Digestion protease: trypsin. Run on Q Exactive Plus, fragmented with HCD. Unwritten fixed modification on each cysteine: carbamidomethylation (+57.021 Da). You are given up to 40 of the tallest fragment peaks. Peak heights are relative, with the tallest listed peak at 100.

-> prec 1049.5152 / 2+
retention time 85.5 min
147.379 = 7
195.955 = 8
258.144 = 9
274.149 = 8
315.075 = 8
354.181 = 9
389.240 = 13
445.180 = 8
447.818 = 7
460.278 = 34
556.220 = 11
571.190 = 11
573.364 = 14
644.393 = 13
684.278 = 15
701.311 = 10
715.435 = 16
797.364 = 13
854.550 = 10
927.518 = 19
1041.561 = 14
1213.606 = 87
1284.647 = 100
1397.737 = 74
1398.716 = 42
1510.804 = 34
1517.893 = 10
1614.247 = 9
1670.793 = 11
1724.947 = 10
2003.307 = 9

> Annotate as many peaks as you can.
389.240: y3 | 460.278: y4 | 573.364: y5 | 644.393: y6 | 715.435: y7 | 927.518: y9 | 1041.561: y10 | 1213.606: y12 | 1284.647: y13 | 1397.737: y14 | 1510.804: y15 | 701.311: b7 | 258.144: y2-H2O | 571.190: b6-NH3 | 684.278: b7-NH3 | 797.364: b8-NH3

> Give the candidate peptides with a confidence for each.
#1 GAQNGCIIAGDNPDAALALEK (very strong, 99%)

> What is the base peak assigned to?
Ion y13 is the peak at m/z 1284.647: the last 13 residues (AGDNPDAALALEK), charge 1+.

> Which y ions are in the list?
y3, y4, y5, y6, y7, y9, y10, y12, y13, y14 and y15.

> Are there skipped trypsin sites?
Count: 0.